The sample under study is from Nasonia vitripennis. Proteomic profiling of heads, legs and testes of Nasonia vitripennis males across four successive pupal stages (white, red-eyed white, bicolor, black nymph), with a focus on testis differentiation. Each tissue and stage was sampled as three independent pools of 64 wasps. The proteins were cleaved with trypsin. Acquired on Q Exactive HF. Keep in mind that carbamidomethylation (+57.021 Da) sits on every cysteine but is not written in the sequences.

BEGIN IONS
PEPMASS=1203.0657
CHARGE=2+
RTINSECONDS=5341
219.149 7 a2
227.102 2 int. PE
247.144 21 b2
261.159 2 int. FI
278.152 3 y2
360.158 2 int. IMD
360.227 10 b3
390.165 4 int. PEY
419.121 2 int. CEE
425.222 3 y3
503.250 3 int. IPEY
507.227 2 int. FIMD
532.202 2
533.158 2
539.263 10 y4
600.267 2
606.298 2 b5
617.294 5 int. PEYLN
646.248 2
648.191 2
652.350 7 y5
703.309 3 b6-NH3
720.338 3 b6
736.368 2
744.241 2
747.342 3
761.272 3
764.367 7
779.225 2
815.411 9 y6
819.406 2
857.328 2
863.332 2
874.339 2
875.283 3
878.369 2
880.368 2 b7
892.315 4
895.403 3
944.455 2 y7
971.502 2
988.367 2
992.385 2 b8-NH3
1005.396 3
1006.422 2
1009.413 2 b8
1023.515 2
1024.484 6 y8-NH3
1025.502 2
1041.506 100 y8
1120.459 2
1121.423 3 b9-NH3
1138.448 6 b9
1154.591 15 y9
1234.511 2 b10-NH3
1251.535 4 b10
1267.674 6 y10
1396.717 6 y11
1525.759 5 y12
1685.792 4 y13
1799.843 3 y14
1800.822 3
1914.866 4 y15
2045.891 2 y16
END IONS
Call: VFIMDNCEELIPEYLNFMK
Confidence in the match: high
Matched intensity: 81% | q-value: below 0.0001 | From protein: Heat shock protein 83 (A0A7M7GKI1) | Location: 360-378 | Protein's organism: Nasonia vitripennis | Observed mass: 2404.117 Da | Residues whose order the peaks leave open: V1-F2, M18-K19